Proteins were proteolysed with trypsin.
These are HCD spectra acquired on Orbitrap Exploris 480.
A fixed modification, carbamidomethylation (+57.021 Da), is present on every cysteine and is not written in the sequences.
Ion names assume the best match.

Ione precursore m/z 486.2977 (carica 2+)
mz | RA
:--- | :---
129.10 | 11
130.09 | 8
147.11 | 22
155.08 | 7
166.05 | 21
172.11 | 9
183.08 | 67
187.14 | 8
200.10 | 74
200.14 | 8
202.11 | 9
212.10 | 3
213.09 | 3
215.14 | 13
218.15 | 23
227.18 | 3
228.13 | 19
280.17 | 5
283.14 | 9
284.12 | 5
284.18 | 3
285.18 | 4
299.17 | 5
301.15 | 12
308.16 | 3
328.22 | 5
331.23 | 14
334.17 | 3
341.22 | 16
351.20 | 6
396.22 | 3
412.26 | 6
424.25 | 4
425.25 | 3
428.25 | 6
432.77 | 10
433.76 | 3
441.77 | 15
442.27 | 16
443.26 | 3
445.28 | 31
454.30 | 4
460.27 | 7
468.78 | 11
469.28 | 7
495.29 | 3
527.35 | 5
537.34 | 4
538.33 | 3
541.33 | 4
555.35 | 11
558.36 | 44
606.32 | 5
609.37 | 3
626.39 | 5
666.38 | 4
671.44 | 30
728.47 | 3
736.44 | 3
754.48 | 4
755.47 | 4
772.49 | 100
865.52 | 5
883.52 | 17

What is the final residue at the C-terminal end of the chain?
Lysine (K)

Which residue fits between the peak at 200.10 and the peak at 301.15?
The gap amounts to 101.05; the matching residue is threonine (T) at residue mass 101.05.

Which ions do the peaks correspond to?
y1-H2O = 129.10, y1-NH3 = 130.09, y1 = 147.11, a2 = 172.11, b2-NH3 = 183.08, internal-TL-CO = 187.14, b2 = 200.10, y2-H2O = 200.14, internal-TL = 215.14, y2 = 218.15, internal-LL = 227.18, internal-LN = 228.13, b3-H2O = 283.14, b3-NH3 = 284.12, internal-NLA = 299.17, b3 = 301.15, internal-TLL = 328.22, y3 = 331.23, internal-LLN = 341.22, b4-H2O = 396.22, internal-LNLA = 412.26, y4-NH3 = 428.25, y8-H2O++ = 441.77, y8-NH3++ = 442.27, y4 = 445.28, internal-LLNL = 454.30, y5-NH3 = 541.33, y5 = 558.36, y6 = 671.44, b7-H2O = 736.44, y7-H2O = 754.48, y7-NH3 = 755.47, y7 = 772.49, y8-NH3 = 883.52

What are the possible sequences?
AQTLLNLAK
Conf.: 99%
Lower-ranked matches: none found

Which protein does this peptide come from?
cAMP-activated global transcriptional regulator CRP (crp, P0ACK0, Escherichia coli), residues 145 to 153.

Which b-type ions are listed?
b2 and b3.